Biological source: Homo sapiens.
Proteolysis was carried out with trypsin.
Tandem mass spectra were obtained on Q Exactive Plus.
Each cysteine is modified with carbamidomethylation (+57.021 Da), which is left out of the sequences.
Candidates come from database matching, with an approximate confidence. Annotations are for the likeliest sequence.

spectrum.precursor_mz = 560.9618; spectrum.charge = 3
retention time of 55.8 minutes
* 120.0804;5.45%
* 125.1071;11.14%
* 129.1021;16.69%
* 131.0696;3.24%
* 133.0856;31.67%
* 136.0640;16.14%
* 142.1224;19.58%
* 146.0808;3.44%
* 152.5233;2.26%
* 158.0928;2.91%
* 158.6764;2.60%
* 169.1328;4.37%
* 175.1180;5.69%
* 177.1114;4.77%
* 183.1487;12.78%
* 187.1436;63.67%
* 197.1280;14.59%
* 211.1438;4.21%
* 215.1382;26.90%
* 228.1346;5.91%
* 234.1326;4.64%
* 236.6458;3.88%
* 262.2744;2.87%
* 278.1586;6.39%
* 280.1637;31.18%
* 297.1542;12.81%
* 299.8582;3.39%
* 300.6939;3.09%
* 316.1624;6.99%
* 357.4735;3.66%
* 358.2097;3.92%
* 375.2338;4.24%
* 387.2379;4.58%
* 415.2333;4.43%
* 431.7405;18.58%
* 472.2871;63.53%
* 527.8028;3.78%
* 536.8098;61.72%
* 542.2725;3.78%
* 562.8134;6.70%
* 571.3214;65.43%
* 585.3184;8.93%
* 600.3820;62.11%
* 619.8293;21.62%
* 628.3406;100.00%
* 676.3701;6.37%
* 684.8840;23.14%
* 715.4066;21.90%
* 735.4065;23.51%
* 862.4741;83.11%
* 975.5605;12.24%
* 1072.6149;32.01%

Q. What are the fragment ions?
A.
175.1180	y1+
375.2338	y3+
472.2871	y4+
236.6458	y4++
600.3820	y5+
300.6939	y5++
715.4066	y6+
358.2097	y6++
862.4741	y7+
431.7405	y7++
975.5605	y8+
1072.6149	y9+
536.8098	y9++
215.1382	b2+
158.0928	y1-NH3+
228.1346	y4-NH3++
527.8028	y9-H2O++
571.3214	y10-H3PO4++
628.3406	y11-H3PO4++
684.8840	y12-H3PO4++
735.4065	y13-H3PO4++
197.1280	b2-H2O+
187.1436	a2+
183.1487	int. PI-CO
211.1438	int. PI
120.0804	Imm-F

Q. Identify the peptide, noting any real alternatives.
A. LTLNS[Phospho]PIFDKPLSR
Probability: 0.99

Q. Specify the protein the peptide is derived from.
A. Cyclin-dependent kinase 16 (CDK16, Q00536), residues 134 to 147.

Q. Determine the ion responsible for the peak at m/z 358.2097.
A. m/z 358.2097, ion y6++, the last 6 residues (DKPLSR), charge 2+.

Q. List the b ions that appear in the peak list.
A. b2.

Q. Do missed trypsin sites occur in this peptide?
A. None present.